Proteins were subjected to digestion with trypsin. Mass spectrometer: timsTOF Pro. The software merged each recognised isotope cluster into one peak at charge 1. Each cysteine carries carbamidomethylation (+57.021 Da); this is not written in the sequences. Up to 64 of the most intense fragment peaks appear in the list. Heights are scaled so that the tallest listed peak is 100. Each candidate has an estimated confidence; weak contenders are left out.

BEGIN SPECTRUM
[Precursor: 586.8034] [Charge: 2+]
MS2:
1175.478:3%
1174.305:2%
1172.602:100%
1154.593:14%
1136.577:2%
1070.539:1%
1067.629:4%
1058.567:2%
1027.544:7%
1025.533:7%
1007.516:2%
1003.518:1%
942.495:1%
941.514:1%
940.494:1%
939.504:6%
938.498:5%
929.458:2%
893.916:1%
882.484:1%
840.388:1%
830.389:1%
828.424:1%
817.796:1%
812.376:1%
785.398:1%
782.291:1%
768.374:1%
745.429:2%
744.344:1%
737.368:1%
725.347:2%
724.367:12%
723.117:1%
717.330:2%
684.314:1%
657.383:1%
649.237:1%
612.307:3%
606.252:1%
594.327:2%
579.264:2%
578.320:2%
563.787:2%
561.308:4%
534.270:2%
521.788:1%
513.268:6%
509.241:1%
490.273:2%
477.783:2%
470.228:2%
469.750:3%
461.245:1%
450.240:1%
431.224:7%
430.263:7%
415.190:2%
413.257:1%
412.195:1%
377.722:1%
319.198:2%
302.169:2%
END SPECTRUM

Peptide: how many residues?
The peptide has 9 residues.

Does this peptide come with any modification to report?
Yes. To report: hydroxyisobutyrylation on K3.

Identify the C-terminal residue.
Lysine, symbol K.

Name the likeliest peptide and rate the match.
1. FSK(hib)YMPSVK | probable, 90%

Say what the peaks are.
1172.602 (precursor); 724.367 (y6); 1025.533 (y8); 431.224 (b3-H2O); 430.263 (y4); 513.268 (y8++); 938.498 (y7); 561.308 (y5); 469.750 (y7++); 612.307 (b4); 725.347 (b5-H2O); 1007.516 (y8-H2O); 412.195 (b6-NH3++); 461.245 (y7-NH3++); 509.241 (internal-K(hib)YM); 840.388 (b6)

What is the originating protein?
ATP-dependent RNA helicase DDX39A (Ddx39a, Q8VDW0), residues 135 to 143.